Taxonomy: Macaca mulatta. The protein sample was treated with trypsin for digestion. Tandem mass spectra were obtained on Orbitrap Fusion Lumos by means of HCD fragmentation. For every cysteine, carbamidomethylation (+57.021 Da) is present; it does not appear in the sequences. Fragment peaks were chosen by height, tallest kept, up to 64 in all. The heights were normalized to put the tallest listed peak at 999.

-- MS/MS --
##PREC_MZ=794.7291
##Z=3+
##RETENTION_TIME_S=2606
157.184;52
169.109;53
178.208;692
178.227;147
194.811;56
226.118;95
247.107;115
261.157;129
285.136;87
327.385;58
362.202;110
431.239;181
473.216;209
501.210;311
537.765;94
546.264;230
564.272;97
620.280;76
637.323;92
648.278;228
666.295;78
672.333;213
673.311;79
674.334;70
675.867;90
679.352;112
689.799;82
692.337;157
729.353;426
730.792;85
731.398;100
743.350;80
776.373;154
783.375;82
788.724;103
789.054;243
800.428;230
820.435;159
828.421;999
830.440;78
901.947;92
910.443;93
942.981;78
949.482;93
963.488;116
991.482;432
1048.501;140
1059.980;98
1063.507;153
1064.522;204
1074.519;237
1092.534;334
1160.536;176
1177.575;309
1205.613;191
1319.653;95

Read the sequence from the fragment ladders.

Given a precursor m/z of 794.7291 and a charge of 3+, the neutral mass equals 2381.165 Da.

y ladder, starting at 19.018 for water plus a proton, read from the C-terminus:
y2 261.157: +242.139 = possibly E + L/I, or K + N (order not shown)
y3 362.202: +101.045 = T
y? 564.272: +202.070 = possibly A + M, or D + S (order not shown)
y? 692.337: +128.065 = Q
y? 820.435: +128.098 = K
y? 949.482: +129.047 = E
y? 1063.507: +114.025 = N
What is left from the last y ion to MH+: 1318.67 = a gap that this step does not resolve

The b-ion series, read from the N-terminus, with a start of 1.007 (one proton):
b? 672.333: +671.326 = a gap that this step does not resolve
b? 729.353: +57.020 = G
b? 828.421: +99.068 = V
b? 991.482: +163.061 = Y
b? 1092.534: +101.052 = T
b? 1205.613: +113.079 = L/I
b? 1319.653: +114.040 = N

Sequence with mass gaps: <gap 671.326>GVYTLNNEKQ<gap 202.070>T<gap 242.139>. L = Leu or Ile.

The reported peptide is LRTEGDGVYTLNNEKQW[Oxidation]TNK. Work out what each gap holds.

671.326 Da is LRTEGD, whose residues add up to 671.324.
202.070 Da is W[Oxidation], whose residues add up to 202.074.
242.139 Da is NK, whose residues add up to 242.138.
Whole peptide: calculated 2381.161 Da, measured 2381.165.

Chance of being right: 90%
Assigned peaks: 261.157 (y2); 362.202 (y3); 564.272 (y4); 692.337 (y5); 820.435 (y6); 949.482 (y7); 1063.507 (y8); 1177.575 (y9); 672.333 (b6); 729.353 (b7); 828.421 (b8); 991.482 (b9); 1092.534 (b10); 1205.613 (b11); 1319.653 (b12); 546.264 (y4-H2O); 674.334 (y5-H2O); 1160.536 (y9-NH3); 637.323 (y10-NH3²⁺); 1048.501 (y18-NH3²⁺); 1074.519 (b10-H2O); 537.765 (b10-H2O²⁺); 800.428 (a8); 963.488 (a9); 788.724 (p-H2O³⁺); 789.054 (p-NH3³⁺)